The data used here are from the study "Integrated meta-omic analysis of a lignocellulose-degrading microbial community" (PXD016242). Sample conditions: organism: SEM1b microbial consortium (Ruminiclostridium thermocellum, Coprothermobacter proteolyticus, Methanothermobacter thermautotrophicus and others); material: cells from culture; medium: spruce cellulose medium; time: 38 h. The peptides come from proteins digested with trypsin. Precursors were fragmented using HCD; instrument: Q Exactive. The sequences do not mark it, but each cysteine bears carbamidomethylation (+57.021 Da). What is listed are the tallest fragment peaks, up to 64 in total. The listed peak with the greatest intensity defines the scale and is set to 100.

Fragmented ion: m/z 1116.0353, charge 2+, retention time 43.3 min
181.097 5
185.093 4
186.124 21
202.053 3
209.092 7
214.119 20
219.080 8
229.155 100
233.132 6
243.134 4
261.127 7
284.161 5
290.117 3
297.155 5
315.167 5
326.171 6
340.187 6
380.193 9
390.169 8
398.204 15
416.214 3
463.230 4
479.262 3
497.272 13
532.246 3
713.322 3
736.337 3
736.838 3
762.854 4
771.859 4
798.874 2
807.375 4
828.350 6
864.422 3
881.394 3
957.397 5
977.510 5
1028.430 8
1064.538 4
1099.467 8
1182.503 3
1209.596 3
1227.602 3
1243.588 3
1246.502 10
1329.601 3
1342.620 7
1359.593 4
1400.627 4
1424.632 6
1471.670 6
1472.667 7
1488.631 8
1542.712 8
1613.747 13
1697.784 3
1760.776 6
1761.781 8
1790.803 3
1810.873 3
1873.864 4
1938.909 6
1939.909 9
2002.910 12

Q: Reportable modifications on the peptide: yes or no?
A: Yes, namely oxidation on M16.

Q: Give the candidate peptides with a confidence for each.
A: NVTTVPDHLSYDEAAM(+15.99)IEPL
Reliability: 0.99

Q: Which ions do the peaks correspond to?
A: a2 = 186.124 | b2 = 214.119 | int AM(+15.99) = 219.080 | y2 = 229.155 | int M(+15.99)I-CO = 233.132 | int IE = 243.134 | int M(+15.99)I = 261.127 | int AAM(+15.99) = 290.117 | b3-H2O = 297.155 | b3 = 315.167 | y3-H2O = 340.187 | int M(+15.99)IE = 390.169 | b4-H2O = 398.204 | b4 = 416.214 | int PDHL = 463.230 | b5-H2O = 497.272 | int PDHLSY = 713.322 | b13²⁺ = 736.337 | b13²⁺ M+1 = 736.838 | b14-H2O²⁺ = 762.854 | b14²⁺ = 771.859 | b15²⁺ = 807.375 | b8 = 864.422 | b9 = 977.510 | b10 = 1064.538 | b11-H2O = 1209.596 | b11 = 1227.602 | b12 = 1342.620 | b13 = 1471.670 | b13 M+1 = 1472.667 | b14 = 1542.712 | b15 = 1613.747 | b16 = 1760.776 | b16 M+1 = 1761.781 | b17 = 1873.864 | b18-CH4SO = 1938.909 | b18-CH4SO M+1 = 1939.909 | b18 = 2002.910